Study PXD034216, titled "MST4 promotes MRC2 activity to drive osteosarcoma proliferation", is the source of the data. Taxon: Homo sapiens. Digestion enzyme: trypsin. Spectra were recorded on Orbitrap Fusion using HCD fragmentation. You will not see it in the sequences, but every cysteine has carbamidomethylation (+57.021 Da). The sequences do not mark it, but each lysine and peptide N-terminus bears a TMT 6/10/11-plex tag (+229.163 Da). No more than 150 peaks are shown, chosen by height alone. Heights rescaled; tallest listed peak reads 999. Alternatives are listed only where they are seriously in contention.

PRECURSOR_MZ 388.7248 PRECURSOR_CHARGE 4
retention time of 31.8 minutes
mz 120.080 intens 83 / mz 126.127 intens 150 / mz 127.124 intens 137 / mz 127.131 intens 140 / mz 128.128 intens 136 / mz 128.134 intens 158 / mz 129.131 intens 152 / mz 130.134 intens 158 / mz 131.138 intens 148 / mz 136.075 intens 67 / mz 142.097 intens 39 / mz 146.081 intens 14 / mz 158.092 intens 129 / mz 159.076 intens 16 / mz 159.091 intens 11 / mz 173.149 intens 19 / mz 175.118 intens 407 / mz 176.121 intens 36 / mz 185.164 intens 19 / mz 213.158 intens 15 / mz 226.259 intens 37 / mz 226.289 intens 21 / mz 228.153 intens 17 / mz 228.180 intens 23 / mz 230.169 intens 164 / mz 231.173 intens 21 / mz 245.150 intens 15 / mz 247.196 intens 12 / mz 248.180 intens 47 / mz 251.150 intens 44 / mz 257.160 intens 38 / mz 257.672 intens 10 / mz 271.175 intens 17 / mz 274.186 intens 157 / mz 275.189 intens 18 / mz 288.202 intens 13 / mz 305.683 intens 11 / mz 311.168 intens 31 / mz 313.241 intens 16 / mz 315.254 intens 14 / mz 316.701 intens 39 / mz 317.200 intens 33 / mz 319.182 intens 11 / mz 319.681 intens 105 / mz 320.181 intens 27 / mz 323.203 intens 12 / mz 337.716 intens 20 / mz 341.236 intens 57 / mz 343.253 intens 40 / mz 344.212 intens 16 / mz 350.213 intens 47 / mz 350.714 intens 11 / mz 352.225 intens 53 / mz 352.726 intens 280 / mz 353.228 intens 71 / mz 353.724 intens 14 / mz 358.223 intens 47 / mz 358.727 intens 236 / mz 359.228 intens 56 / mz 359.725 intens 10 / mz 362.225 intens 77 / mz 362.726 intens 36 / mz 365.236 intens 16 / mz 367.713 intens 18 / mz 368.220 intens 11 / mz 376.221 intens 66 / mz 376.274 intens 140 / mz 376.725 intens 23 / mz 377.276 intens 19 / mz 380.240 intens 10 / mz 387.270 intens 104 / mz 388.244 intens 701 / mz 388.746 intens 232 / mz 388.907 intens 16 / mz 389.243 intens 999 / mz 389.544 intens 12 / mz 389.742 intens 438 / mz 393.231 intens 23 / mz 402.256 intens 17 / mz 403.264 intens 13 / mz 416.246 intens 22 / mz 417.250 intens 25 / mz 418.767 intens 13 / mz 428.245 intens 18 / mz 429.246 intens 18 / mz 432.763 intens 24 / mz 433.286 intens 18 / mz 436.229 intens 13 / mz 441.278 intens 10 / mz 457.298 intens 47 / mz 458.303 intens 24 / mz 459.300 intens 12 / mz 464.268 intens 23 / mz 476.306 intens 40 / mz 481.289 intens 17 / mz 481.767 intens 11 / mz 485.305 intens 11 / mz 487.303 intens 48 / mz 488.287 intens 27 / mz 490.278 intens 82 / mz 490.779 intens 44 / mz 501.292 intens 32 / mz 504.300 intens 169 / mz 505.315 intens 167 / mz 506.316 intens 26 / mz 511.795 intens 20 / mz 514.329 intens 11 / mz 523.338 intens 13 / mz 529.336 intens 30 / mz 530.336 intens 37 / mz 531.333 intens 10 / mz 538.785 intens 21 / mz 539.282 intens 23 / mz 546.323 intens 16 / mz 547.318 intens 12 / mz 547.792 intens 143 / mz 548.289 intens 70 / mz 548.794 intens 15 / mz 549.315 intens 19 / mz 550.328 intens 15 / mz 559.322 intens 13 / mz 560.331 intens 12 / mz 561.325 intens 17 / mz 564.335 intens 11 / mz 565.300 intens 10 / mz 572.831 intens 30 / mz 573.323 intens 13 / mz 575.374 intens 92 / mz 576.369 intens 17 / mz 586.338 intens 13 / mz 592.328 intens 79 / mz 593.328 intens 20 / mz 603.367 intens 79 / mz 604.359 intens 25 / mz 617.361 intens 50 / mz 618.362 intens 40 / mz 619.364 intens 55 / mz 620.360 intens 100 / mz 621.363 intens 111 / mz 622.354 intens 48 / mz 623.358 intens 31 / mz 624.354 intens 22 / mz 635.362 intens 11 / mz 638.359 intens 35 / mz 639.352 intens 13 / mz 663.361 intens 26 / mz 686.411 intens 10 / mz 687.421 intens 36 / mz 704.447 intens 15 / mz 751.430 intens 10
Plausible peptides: {"RDHIIDDALVR": "99%"}
Modified residues: only the fixed ones; Calculated monoisotopic mass: 1550.8732 Da; Share of listed intensity explained: 32%; Bond coverage: 8 of 10; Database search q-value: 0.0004; Taxon: Homo sapiens; Precursor neutral mass: 1550.870 Da; Order taken from the database: R1-D2, A8-L9
Ions assigned:
126.127  reporter
127.124  reporter
127.131  reporter
128.128  reporter
128.134  reporter
129.131  reporter
130.134  reporter
131.138  reporter
158.092  y1-NH3+
175.118  y1+
176.121  y1+ isotope
230.169  tag ion
231.173  tag ion isotope
251.150  b2++
257.160  y2-NH3+
274.186  y2+
275.189  y2+ isotope
311.168  b3-NH3++
319.681  b3++
320.181  b3++ isotope
367.713  b4-NH3++
376.221  b4++
376.725  b4++ isotope
432.763  b5++
441.278  y4-NH3+
481.767  b6-NH3++
490.278  b6++
490.779  b6++ isotope
501.292  b2+
538.785  b7-H2O++
539.282  b7-NH3++
547.792  b7++
548.289  b7++ isotope
548.794  b7++ 2nd isotope
638.359  b3+
751.430  b4+